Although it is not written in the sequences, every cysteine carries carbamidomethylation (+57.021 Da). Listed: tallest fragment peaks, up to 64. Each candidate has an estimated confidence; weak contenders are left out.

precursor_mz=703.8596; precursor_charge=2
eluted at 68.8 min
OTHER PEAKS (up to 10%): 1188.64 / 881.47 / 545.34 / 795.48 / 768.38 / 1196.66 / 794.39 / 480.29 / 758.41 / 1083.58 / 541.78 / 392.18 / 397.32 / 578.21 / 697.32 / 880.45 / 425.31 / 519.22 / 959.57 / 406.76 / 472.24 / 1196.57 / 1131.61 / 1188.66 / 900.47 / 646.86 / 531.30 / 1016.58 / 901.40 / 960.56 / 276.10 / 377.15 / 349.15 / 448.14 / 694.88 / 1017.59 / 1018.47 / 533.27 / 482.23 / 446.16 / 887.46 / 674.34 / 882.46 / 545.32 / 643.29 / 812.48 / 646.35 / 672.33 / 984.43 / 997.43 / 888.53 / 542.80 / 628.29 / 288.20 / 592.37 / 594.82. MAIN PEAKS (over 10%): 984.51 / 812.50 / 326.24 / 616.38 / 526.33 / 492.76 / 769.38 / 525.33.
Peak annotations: 545.34 y5 | 616.38 y6 | 812.50 y8 | 406.76 y8^2+ | 959.57 y9 | 480.29 y9^2+ | 1016.58 y10 | 1131.61 y11 | 1188.64 y12 | 594.82 y12^2+ | 276.10 b3 | 448.14 b5 | 795.48 y8-NH3 | 901.40 b10-H2O | 377.15 internal GN[Deamidated]GF
Possible sequences: {"SMGN[Deamidated]GFPVAGLVTR": "secure"}
Modifications: deamidation on N4 | Calculated mass: 1405.7024 Da | Backbone bonds with an ion: 7 of 13 | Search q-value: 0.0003 | Order taken from the database: S1-M2, P7-V8, G10-R14

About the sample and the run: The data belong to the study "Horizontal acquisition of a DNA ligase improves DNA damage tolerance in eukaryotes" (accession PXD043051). The sample was sourced from Adineta vaga. The sample: material: whole animal soluble protein extract. Proteolysis was carried out with trypsin. What were the spectra measured on? timsTOF Pro.